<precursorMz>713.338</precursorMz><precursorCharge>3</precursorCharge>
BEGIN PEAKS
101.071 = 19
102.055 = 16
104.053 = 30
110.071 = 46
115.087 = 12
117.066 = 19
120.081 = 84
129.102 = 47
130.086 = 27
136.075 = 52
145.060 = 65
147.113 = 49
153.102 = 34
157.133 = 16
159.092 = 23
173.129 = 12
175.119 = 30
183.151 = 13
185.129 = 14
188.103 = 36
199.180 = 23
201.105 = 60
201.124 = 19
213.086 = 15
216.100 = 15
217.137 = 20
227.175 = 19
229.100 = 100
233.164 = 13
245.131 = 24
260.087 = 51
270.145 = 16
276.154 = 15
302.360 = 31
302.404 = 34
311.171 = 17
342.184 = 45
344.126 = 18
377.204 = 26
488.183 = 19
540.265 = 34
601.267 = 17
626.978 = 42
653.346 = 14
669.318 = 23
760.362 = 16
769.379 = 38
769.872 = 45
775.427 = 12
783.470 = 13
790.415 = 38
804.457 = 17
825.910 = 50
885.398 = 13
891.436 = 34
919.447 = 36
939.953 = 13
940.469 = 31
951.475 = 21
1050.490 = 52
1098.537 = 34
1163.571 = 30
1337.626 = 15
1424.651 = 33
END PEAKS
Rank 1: SGDPMILSC[Propionamide]LMEHLYTEK 90%
Chemical formula: C92H148N22O30S3
Intensity explained: 71%
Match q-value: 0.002
Order not fixed by the main ion series: S1-G2
Peak assignments: imm(E) 102.055, imm(M) 104.053, imm(H) 110.071, a2 117.066, y1-H2O 129.102, y1-NH3 130.086, imm(Y) 136.075, b2 145.060, y1 147.113, int(LS-CO) 173.129, int(IL-CO) 199.180, int(PM-CO) 201.105, int(LS) 201.124, int(DP) 213.086, int(MI-CO) 217.137, int(IL) 227.175, int(PM) 229.100, int(MI) 245.131, b3 260.087, y2 276.154, int(PMI) 342.184, int(DPM) 344.126, y3 377.204, b5 488.183, y4 540.265, b6 601.267, y15(3+) 626.978, y5 653.346, y10(2+) 669.318, y12-H2O(2+) 760.362, y12(2+) 769.379, y12(2+) iso1 769.872, y6 790.415, y13(2+) 825.910, y14(2+) 891.436, y7 919.447, y15(2+) 939.953, y8 1050.490, y9 1163.571, y10 1337.626, y11 1424.651

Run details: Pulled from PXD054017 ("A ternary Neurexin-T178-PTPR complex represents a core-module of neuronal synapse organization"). Species listed for the study: Mus musculus and Rattus norvegicus. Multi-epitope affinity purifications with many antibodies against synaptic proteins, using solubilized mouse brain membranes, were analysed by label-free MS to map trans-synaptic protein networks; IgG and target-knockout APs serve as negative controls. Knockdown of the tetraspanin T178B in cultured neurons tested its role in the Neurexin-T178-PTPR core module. The digest was prepared with trypsin. The fragmentation method was HCD.